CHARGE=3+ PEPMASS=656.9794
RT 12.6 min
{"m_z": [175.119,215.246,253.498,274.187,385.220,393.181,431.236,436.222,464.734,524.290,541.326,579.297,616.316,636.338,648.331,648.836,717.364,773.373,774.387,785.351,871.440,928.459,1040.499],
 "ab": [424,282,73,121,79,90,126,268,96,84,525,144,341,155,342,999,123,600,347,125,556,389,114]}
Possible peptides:
1) QGAGTGQGAGAGQGPGTGQGAGAR (prob. 0.90)
Chemical formula: C76H125N31O31
Calculated mass: 1967.9158 Da
Error: +0.3 ppm
Bond coverage: 8 of 23
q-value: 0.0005
Observed mass: 1967.916 Da
Ions assigned:
y1: 175.12
y5: 431.24
y10 2+: 436.22
y11 2+: 464.73
y7: 616.32
y8: 717.36
y9: 774.39
b10: 785.35
y10: 871.44
y11: 928.46

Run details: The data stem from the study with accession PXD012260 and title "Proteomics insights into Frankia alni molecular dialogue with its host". Sample source (organism): Frankia alni ACN14a. Sample conditions: strain: ACN14a. The protease used was trypsin. Run on Q Exactive.